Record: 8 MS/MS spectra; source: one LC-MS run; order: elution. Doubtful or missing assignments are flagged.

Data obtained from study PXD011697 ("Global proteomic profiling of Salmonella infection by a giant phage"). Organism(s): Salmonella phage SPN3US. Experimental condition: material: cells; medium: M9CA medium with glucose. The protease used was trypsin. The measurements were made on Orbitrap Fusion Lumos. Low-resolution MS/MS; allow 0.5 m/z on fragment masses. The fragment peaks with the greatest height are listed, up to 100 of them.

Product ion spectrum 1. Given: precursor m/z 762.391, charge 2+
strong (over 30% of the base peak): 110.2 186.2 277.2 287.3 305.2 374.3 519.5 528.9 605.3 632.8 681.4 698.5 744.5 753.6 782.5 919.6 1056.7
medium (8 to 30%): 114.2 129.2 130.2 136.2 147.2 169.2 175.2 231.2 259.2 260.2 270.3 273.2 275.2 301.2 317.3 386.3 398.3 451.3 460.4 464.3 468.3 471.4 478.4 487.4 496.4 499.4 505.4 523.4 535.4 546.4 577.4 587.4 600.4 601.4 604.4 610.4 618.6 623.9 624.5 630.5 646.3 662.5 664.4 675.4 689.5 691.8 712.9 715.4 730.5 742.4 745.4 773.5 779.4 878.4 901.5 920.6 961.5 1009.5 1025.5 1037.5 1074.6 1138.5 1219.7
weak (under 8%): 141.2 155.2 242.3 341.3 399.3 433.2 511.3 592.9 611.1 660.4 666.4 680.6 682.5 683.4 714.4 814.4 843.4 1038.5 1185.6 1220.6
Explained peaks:
mz,ion
110.2,imm. H
114.2,a1
129.2,y1-H2O
136.2,imm. Y
147.2,y1
242.3,y2-H2O
260.2,y2
277.2,a2
287.3,b2-H2O
305.2,b2
317.3,y3
341.3,y7 2+
374.3,y4
460.4,y9 2+
468.3,b3
487.4,y5
519.5,b8 2+
528.9,y10 2+
577.4,a4
587.4,b4-H2O
605.3,b4
610.4,y11 2+
624.5,y6
632.8,b11 2+
664.4,y7-NH3
681.4,y7
682.5,y7 M+1
714.4,a5
742.4,b5
753.6,precursor-H2O 2+
782.5,y8
843.4,b6
901.5,y9-H2O
919.6,y9
920.6,y9 M+1
1009.5,a8
1037.5,b8
1056.7,y10
1219.7,y11
1220.6,y11 M+1
Match: [Acetyl]-VYYHHTGHIGGIK
Certainty: strong, 85%
Theoretical neutral mass: 1522.7681 Da | Share of listed intensity explained: 59% | Bond coverage: 11 of 12 | Stretches of unproven order: V1-Y2

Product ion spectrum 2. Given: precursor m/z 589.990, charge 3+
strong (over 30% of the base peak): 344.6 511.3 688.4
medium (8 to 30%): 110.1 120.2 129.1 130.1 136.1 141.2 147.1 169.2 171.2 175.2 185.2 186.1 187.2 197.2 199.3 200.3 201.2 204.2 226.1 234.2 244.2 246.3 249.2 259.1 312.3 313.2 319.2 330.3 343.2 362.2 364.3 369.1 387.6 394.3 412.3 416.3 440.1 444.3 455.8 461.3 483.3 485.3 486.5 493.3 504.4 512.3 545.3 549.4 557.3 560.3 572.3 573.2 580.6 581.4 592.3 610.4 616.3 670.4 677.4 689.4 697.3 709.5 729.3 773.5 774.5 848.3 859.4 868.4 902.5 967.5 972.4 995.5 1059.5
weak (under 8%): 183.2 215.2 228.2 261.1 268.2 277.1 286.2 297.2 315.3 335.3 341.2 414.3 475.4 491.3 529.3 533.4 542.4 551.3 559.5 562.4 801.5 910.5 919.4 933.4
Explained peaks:
mz,ion
129.1,y1-H2O
147.1,y1
169.2,a2
186.1,y2-H2O
187.2,y2-NH3
197.2,b2
204.2,y2
268.2,b3
319.2,y3
344.6,y6 2+
394.3,b5-H2O
412.3,b5
475.4,b11-H2O 2+
483.3,a6
493.3,b6-H2O
504.4,y4
511.3,b6
512.3,b6 M+1
610.4,b7
688.4,y6
689.4,y6 M+1
709.5,b8
801.5,y7
967.5,b11
972.4,y9
1059.5,y10
Match: VPAGSVVVSGNLPSK[Carbamidomethyl]DGK
Certainty: moderate, 75%

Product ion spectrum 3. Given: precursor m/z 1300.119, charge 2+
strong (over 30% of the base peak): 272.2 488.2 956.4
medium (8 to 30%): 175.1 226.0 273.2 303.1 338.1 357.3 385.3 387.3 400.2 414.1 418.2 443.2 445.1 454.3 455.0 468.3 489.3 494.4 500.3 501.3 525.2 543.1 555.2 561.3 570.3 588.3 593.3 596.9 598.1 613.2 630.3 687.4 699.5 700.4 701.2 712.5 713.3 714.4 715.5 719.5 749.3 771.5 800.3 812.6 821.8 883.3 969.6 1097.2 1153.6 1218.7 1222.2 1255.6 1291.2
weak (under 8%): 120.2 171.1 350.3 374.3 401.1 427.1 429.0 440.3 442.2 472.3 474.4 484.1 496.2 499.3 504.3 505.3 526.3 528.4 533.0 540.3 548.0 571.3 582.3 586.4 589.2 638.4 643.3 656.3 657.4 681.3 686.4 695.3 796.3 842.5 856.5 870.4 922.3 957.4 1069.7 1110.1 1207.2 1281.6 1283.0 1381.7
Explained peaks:
mz,ion
120.2,imm. F
175.1,y1
272.2,y2
427.1,b4-H2O
445.1,b4
488.2,y4
489.3,y4 M+1
695.3,b6-H2O
700.4,y6
701.2,y6 M+1
713.3,b6
856.5,y7
956.4,b8
957.4,b8 M+1
969.6,y8
1291.2,precursor-H2O 2+
1381.7,y12
Match: MIAEMHQDFDALN[Deamidated]ILRPDSEPR
Certainty: weak, 60%
Not ruled out: MIAEMHQ[Deamidated]DFDALNILRPDSEPR, very weak, 15%; MIAEMHQDFDALNILRPDSEPR at M+1, very weak, 15%

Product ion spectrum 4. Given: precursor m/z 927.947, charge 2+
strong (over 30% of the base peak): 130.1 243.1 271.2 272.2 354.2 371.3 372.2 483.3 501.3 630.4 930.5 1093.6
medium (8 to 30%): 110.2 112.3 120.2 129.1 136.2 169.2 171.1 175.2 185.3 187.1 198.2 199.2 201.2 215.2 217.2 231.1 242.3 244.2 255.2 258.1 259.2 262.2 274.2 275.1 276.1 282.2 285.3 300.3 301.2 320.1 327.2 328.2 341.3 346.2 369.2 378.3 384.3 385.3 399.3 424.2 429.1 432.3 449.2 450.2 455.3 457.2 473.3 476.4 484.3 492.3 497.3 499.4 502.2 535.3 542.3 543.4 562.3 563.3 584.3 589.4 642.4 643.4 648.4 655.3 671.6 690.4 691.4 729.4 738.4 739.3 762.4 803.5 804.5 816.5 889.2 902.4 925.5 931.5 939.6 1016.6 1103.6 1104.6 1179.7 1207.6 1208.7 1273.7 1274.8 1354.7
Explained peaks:
mz,ion
120.2,imm. F
136.2,imm. Y
175.2,y1
243.1,a2
255.2,y2-NH3
271.2,b2
272.2,y2
354.2,b3-H2O
371.3,y3
372.2,b3
473.3,a4
483.3,b4-H2O
484.3,b4-H2O M+1
499.4,y4
501.3,b4
502.2,b4 M+1
630.4,y5
648.4,b5
729.4,y6
762.4,b6
816.5,y7
925.5,b7
930.5,y8
931.5,y8 M+1
1093.6,y9
1207.6,y10
1208.7,y10 M+1
1354.7,y11
Match: [Delta:H(2)C(2)]-LMTEFNYNSVMQVPR
Certainty: strong, 90%
Theoretical neutral mass: 1853.8804 Da | Share of listed intensity explained: 48% | Bond coverage: 13 of 14 | Stretches of unproven order: L1-M2

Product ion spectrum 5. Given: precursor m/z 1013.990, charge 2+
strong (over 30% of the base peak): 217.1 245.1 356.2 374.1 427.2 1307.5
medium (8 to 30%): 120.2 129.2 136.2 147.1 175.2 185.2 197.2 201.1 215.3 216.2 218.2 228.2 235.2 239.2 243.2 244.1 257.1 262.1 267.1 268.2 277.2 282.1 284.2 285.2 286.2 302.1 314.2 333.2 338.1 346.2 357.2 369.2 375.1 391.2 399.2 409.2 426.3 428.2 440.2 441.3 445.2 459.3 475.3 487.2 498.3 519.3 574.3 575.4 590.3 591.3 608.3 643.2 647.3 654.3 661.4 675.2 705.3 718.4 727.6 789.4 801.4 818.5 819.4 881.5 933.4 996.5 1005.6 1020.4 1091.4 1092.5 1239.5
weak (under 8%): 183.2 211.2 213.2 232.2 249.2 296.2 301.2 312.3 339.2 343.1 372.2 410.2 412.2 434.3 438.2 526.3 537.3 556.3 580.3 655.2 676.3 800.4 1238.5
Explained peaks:
mz,ion
120.2,imm. F
129.2,y1-H2O
147.1,y1
257.1,a2
267.1,b2-H2O
285.2,b2 or y2-H2O
338.1,b3-H2O
356.2,b3
357.2,b3 M+1
399.2,a4
409.2,b4-H2O
427.2,b4
428.2,b4 M+1
475.3,y4
537.3,y10-H2O 2+
556.3,b5-H2O
574.3,b5
590.3,y5
591.3,y5 M+1
643.2,b6-H2O
661.4,b6
705.3,y6
727.6,y13 2+
789.4,b7
800.4,y7-H2O
801.4,y7-NH3
818.5,y7
933.4,y8
1020.4,y9
1091.4,y10
1238.5,y11
Match: [Acetyl]-ELAAFSQFASDLDDATRK
Certainty: strong, 85%
Theoretical neutral mass: 2025.9643 Da | Share of listed intensity explained: 35% | Bond coverage: 13 of 17 | Stretches of unproven order: E1-A3, A15-R17

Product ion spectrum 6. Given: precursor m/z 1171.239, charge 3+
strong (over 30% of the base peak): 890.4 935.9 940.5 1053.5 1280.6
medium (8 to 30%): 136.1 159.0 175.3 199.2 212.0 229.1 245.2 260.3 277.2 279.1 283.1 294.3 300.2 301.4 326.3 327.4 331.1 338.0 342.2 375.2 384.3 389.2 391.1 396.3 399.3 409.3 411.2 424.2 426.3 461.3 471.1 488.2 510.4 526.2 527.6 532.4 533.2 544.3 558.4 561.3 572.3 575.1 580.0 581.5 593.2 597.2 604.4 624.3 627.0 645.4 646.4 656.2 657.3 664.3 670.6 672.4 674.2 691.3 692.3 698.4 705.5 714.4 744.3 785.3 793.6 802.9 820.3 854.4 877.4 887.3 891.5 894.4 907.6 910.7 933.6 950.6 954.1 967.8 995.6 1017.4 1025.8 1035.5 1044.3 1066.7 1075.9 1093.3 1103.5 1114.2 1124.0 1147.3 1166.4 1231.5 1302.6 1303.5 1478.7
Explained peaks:
mz,ion
136.1,imm. Y
283.1,b3-H2O
575.1,y5
646.4,y6
793.6,y7
890.4,y8
891.5,y8 M+1
1035.5,y9-H2O
1053.5,y9
1166.4,y10
1280.6,y11
1478.7,y13
Match: GQDDAIMEQHHIAPIDM[Dioxidation]VVVNLYPFAETVAR
Certainty: very weak, 20%
Not ruled out: GQDDAIM[Dioxidation]EQHHIAPIDMVVVNLYPFAETVAR, very weak, 15%

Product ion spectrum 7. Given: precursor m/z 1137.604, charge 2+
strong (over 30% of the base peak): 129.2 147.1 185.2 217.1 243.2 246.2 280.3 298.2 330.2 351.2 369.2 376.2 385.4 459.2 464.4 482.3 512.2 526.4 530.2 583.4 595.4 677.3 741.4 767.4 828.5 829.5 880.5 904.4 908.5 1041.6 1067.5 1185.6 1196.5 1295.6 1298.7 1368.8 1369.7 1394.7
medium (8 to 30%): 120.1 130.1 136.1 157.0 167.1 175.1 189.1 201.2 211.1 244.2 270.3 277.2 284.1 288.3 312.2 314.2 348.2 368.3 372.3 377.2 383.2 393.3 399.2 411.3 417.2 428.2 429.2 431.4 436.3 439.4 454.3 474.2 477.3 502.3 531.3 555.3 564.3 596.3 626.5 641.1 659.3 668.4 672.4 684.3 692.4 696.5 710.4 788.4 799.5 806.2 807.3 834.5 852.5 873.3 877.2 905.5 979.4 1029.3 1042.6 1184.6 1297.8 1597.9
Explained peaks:
mz,ion
136.1,imm. Y
157.0,a2 or y1-H2O
167.1,b2-H2O
175.1,y1
185.2,b2
270.3,y2-H2O
288.3,y2
351.2,b4-H2O
368.3,y3-NH3
369.2,b4
385.4,y3
454.3,a5
464.4,b5-H2O
482.3,b5
583.4,y5
595.4,b6
596.3,b6 M+1
684.3,y6
692.4,b7-H2O
710.4,b7
741.4,y7
767.4,b8
852.5,a9
880.5,b9
904.4,y8
905.5,y8 M+1
1067.5,y9
1196.5,y10
1295.6,y11
1394.7,y12
Match: [Delta:H(2)C(2)]-ASPSLLDGIVVEYYGTPTPLR
Certainty: strong, 90%
Theoretical neutral mass: 2273.1943 Da | Share of listed intensity explained: 37% | Bond coverage: 17 of 20 | Stretches of unproven order: A1-S2, P3-S4, P17-T18

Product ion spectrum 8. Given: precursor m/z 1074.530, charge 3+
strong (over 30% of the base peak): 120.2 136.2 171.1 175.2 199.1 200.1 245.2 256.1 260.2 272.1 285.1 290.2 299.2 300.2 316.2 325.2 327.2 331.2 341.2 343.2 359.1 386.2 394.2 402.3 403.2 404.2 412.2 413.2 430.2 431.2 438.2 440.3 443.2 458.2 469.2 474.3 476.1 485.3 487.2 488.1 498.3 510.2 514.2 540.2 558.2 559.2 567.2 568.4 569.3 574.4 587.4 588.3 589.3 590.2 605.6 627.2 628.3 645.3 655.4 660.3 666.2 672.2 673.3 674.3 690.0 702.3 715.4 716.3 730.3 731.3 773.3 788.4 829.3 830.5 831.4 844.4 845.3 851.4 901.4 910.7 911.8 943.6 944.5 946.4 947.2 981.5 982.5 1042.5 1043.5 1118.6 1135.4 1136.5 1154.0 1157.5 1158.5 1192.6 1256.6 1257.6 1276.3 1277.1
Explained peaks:
mz,ion
120.2,imm. F
171.1,a2
199.1,b2
256.1,b3
260.2,y2
331.2,y3
343.2,b4
402.3,y4
430.2,b5
487.2,b6
558.2,b7
645.3,y6
672.2,b8
773.3,y8
830.5,y9
831.4,y9 M+1
981.5,y21 2+
1135.4,y12
1192.6,y13
Match: [Delta:H(2)C(2)]-TAGSSGANPFAC[Carbamidomethyl]IAAGIASLWGPAHGGANEAALK
Certainty: strong, 90%
Theoretical neutral mass: 3220.5724 Da | Share of listed intensity explained: 22% | Bond coverage: 16 of 33 | Stretches of unproven order: T1-A2, P9-I13, A14-W21, P23-H25, G27-A28, N29-E30, L33-K34